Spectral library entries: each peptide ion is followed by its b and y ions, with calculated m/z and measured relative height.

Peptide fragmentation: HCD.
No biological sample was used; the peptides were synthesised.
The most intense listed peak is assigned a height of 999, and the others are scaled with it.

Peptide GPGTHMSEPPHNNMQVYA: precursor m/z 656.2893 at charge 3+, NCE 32
155.081 23 b2+
212.103 12 b3+
253.118 505 y2+
313.151 16 b4+
447.692 22 b9++
450.210 78 b5+
496.219 17 b10++
537.245 51 y9++
564.748 50 b11++
581.250 72 b6+
621.770 123 b12++
668.282 34 b7+
678.791 542 b13++
744.311 583 b14++
797.325 212 b8+
808.341 999 b15++
857.875 368 b16++
894.377 20 b9+
939.406 17 b17++
991.430 15 b10+
1128.489 59 b11+

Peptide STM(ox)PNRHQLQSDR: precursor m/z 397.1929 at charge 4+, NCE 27
175.119 229 y1+
189.087 120 b2+
290.146 50 y2+
377.178 356 y3+
417.550 444 y10+++
420.693 40 b7++
466.562 418 y11+++
484.722 76 b8++
500.244 149 y12+++
505.237 253 y4+
520.273 53 y8++
577.295 61 y9++
618.321 175 y5+
625.821 999 y10++
746.379 62 y6+
883.438 43 y7+

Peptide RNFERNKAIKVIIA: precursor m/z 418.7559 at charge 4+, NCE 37
203.139 109 y2+
271.151 98 b2+
339.518 90 b8+++
352.185 117 b5++
409.207 122 b6++
418.220 128 b3+
419.911 185 b10+++
452.933 304 b11+++
473.254 302 b7++
490.628 82 b12+++
508.773 256 b8++
547.262 87 b4+
565.315 366 b9++
629.362 999 b10++
678.897 360 b11++
735.439 40 b12++

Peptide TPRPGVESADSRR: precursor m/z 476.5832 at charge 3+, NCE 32
175.119 158 y1+
209.630 999 y3++
267.143 39 y4++
304.679 28 b6++
346.178 257 y6++
355.209 31 b3+
369.201 35 b7++
410.699 24 y7++
412.717 23 b8++
488.744 35 y9++
509.283 43 b5+
533.279 36 y4+
537.270 397 y10++
604.316 31 y5+
608.352 65 b6+
627.315 107 b12++
663.847 22 y12++
691.348 25 y6+
737.394 106 b7+
1010.490 271 b10+

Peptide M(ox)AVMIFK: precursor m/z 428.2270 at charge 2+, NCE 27
147.113 561 y1+
219.080 399 b2+
269.657 12 y4++
294.181 979 y2+
318.148 365 b3+
319.191 74 y5++
407.265 462 y3+
449.189 107 b4+
538.306 996 y4+
562.273 58 b5+
637.374 999 y5+
708.411 562 y6+

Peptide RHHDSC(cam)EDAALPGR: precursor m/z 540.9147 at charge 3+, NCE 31
165.100 56 y3++
175.119 73 y1+
216.117 35 b3++
221.642 24 y4++
232.140 23 y2+
273.630 201 b4++
294.167 194 b2+
317.146 136 b5++
329.193 632 y3+
397.162 146 b6++
431.226 126 b3+
442.277 289 y4+
461.683 220 b7++
494.729 8 y9++
513.314 498 y5+
519.196 999 b8++
546.253 142 b4+
554.715 562 b9++
584.352 392 y6+
590.233 309 b10++
633.285 70 b5+
646.775 31 b11++
664.288 82 y12++
699.378 363 y7+
732.818 5 y13++
793.316 29 b6+
828.421 138 y8+
922.358 24 b7+
988.452 52 y9+
1037.385 32 b8+
1075.484 73 y10+
1108.422 12 b9+
1179.460 59 b10+
1190.511 44 y11+
1292.544 12 b11+

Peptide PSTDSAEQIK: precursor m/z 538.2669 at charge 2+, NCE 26
147.113 328 y1+
185.092 623 b2+
260.197 100 y2+
286.140 94 b3+
388.255 80 y3+
401.167 261 b4+
446.225 63 y8++
517.298 99 y4+
675.367 361 y6+
790.394 242 y7+
816.337 123 b8+
891.442 999 y8+
929.421 98 b9+
978.474 902 y9+